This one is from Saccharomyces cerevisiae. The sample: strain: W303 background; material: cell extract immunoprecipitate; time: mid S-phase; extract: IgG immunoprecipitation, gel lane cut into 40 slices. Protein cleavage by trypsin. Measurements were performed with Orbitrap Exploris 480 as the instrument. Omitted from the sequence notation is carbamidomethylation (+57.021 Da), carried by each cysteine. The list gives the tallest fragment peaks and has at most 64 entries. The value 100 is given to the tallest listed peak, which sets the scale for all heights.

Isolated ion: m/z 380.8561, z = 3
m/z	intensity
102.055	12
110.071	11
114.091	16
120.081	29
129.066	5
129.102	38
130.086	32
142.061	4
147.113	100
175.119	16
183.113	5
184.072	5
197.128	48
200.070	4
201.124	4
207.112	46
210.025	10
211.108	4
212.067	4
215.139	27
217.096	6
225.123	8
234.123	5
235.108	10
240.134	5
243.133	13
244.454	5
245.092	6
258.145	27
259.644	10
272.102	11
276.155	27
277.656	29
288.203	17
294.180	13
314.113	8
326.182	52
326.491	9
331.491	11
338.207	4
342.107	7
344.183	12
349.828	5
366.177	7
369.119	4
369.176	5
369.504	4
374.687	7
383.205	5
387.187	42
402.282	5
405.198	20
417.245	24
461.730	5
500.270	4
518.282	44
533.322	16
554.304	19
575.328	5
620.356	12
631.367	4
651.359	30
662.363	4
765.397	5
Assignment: NNFNPHEIR
Posterior probability: 99%
Other candidates: n/a
Modifications: none
Chemical formula: C49H73N17O15
Error: -0.6 ppm
Bonds covered: 6 of 8
Order taken from the database: N1-F3
Fragment annotation:
- 175.12: y1+ +R
- 288.20: y2+ +I
- 417.25: y3+ +E
- 554.30: y4+ +H
- 277.66: y4++
- 651.36: y5+ +P
- 326.18: y5++
- 765.40: y6+ +N
- 383.21: y6++
- 374.69: y6-NH3++
- 212.07: b2-NH3+
- 102.06: immonium E
- 110.07: immonium H
- 120.08: immonium F